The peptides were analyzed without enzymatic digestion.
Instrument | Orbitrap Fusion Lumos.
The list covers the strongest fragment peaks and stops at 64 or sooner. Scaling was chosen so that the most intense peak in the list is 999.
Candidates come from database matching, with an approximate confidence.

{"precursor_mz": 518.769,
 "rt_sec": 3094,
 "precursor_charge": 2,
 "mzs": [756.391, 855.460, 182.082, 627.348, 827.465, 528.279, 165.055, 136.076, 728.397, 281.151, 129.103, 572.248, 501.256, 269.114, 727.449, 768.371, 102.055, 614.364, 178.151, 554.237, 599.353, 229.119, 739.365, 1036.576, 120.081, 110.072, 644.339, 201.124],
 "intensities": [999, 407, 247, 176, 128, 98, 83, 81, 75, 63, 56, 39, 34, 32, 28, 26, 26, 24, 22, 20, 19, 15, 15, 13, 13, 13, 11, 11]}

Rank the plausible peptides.
REIEVEVY
Reliability: almost certain

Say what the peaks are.
y1 at 182.082, y2 at 281.151, b4 at 528.279, b5 at 627.348, b6 at 756.391, b7 at 855.460, b6-NH3 at 739.365, a5 at 599.353, a6 at 728.397, a7 at 827.465, internal-EV-CO at 201.124, internal-EV at 229.119, immonium E at 102.055, immonium Y at 136.076

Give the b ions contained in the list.
b4, b5, b6 and b7.

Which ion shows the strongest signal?
m/z 756.391 is identified as b6, representing the first 6 residues (REIEVE), charge 1+.

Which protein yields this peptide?
Solute carrier family 26 member 6 (SLC26A6, Q9BXS9), residues 697 to 704.